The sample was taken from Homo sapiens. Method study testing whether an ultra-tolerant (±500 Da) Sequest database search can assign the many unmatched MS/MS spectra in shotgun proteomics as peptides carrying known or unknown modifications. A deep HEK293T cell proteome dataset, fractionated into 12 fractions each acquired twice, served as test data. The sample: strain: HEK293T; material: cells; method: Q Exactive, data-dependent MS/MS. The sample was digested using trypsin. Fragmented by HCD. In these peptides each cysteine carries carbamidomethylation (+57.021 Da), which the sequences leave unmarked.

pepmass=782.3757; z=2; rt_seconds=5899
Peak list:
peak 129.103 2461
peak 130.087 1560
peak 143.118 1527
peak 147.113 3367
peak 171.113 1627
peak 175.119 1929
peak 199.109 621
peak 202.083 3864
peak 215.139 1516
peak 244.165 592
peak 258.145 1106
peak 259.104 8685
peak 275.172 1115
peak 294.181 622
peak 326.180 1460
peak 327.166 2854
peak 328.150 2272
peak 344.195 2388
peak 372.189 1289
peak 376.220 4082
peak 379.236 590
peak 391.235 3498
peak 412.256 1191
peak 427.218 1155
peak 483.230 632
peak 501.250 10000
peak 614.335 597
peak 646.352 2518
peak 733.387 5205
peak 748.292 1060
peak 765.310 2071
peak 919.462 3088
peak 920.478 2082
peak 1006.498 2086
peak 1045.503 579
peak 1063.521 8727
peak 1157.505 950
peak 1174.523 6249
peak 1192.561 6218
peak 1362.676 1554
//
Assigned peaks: 147.113: y1 +K | 275.172: y2 +Q | 376.220: y3 +T | 646.352: y6 +GNV | 733.387: y7 +S | 919.462: y8 +W | 1006.498: y9 +S | 1063.521: y10 +G | 1192.561: y11 +E | 1362.676: y13 +GL | 202.083: b2 +SN | 259.104: b3 +G | 372.189: b4 +L | 129.103: y1-H2O | 130.087: y1-NH3 | 258.145: y2-NH3 | 1045.503: y10-H2O | 344.195: a4 | 143.118: GL-CO internal | 171.113: GL internal
Sequence: SNGLEGSWSGNVTQK (confidence 0.99)
Mods: none
Bonds covered: 11 of 14
Protein: Protein Jade-3 (JADE3, Q92613)
Protein positions: 666-680
Precursor neutral mass: 1562.737 Da
Order taken from the database: S1-N2, G10-V12